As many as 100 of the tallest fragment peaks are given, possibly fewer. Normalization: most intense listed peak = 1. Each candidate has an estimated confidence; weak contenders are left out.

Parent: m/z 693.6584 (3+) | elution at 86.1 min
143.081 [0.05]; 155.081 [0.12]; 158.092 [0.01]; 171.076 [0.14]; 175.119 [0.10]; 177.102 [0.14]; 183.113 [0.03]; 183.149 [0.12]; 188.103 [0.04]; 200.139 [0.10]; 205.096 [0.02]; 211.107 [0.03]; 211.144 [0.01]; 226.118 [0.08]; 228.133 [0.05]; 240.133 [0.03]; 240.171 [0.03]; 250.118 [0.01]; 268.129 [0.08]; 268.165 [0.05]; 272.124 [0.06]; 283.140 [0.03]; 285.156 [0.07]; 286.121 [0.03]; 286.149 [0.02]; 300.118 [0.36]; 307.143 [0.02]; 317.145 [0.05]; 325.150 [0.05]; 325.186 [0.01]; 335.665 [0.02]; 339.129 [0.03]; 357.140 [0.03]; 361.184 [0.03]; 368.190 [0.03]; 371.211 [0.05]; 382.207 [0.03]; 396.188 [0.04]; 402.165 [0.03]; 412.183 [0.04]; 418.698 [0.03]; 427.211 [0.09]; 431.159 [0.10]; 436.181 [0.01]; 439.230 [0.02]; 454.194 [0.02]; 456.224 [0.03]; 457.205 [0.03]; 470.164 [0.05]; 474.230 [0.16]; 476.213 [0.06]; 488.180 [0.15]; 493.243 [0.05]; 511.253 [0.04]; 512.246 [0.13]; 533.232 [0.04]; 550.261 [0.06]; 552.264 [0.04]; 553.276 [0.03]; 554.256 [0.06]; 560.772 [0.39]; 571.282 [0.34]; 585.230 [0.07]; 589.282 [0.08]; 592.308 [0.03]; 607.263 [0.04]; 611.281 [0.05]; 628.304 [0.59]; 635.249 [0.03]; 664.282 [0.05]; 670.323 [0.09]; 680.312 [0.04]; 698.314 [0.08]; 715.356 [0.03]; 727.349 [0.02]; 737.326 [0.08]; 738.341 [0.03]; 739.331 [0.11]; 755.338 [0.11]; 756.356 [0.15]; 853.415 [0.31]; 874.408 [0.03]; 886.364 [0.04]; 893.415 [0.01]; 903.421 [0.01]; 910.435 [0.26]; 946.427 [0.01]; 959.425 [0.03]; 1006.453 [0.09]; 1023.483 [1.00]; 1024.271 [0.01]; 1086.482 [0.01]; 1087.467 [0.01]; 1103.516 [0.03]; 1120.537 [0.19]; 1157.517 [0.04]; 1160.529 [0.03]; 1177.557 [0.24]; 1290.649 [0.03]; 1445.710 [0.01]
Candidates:
1. GFP(ox)GEMGPIGPP(ox)GPQGPP(ox)GER 75%
2. GFPGEM(ox)GPIGPP(ox)GPQGPP(ox)GER 10%
The fragments leave the site open.
From protein: Collagen alpha-1(X) chain (COL10A1, Q03692)
Protein positions: 238-258
Annotated peaks under the best match:
  143.081 internal-P(ox)G-CO
  155.081 internal-GP
  158.092 y1-NH3
  171.076 internal-P(ox)G
  175.119 y1
  177.102 a2
  183.113 internal-PP(ox)-CO
  183.149 internal-PI-CO
  205.096 b2
  211.107 internal-PP(ox)
  211.144 internal-PI
  226.118 internal-PQ
  268.129 internal-GPP(ox)
  268.165 internal-GPI
  283.140 internal-GPQ
  286.121 internal-MGP
  286.149 y2-H2O
  300.118 internal-P(ox)GE
  325.150 internal-GPP(ox)G
  325.186 internal-GPIG
  361.184 y3
  396.188 internal-P(ox)GPQ
  418.698 y8-NH3²⁺
  427.211 y8²⁺
  431.159 internal-P(ox)GEM
  456.224 y4-H2O
  457.205 y4-NH3
  474.230 y4
  488.180 internal-P(ox)GEMG
  493.243 internal-PP(ox)GPQ
  512.246 y10²⁺
  550.261 internal-PP(ox)GPQG
  552.264 y11-NH3²⁺
  553.276 y5-H2O
  554.256 y5-NH3
  560.772 y11²⁺
  571.282 y5
  585.230 internal-P(ox)GEMGP
  589.282 y12²⁺
  611.281 y6-NH3
  628.304 y6
  635.249 b6
  739.331 y7-NH3
  756.356 y7
  853.415 y8
  893.415 y9-NH3
  910.435 y9
  959.425 b10
  1006.453 y10-NH3
  1023.483 y10
  1103.516 y11-NH3
  1120.537 y11
  1160.529 y12-NH3
  1177.557 y12
  1290.649 y13

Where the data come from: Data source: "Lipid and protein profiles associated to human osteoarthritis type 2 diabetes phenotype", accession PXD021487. In terms of species, the sample is from Homo sapiens. Conditions of this sample: material: cartilage tissue; clinical group: osteoarthritis; extract: tryptic peptide digest. Proteins were proteolysed with trypsin. Note that the data were acquired on Q Exactive with HCD fragmentation.